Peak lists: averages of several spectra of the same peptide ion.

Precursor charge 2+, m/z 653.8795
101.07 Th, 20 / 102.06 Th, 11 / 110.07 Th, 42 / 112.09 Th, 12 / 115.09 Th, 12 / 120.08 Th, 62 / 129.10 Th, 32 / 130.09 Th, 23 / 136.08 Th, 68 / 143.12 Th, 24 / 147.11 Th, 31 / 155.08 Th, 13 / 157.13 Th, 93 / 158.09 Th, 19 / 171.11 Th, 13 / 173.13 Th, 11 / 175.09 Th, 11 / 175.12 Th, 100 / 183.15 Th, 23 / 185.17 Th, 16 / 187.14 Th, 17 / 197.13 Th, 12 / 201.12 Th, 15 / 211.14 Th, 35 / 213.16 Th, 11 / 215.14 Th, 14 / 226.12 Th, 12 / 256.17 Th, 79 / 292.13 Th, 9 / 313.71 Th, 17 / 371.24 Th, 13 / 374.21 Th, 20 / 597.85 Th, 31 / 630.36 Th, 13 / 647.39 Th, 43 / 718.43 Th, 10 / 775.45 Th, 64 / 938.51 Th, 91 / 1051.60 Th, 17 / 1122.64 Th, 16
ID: ALAIYGAPIYVR
Match confidence: 99%
Modified residues: none
Theoretical neutral mass: 1305.7445 Da
Backbone bonds with an ion: 7 of 11
Species: Escherichia coli
Annotation: 112.09: R-NH3 immonium | 136.08: Y immonium | 157.13: a(2) | 158.09: y(1)-NH3 | 175.12: y(1) | 183.15: int PI-CO | 211.14: int PI | 226.12: int GAP | 256.17: b(3) | 292.13: int YGA | 374.21: int PIY | 630.36: y(5)-NH3 | 647.39: y(5) | 718.43: y(6) | 775.45: y(7) | 938.51: y(8) | 1051.60: y(9) | 1122.64: y(10)

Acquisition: Sample: Escherichia coli. Fragmentation by HCD.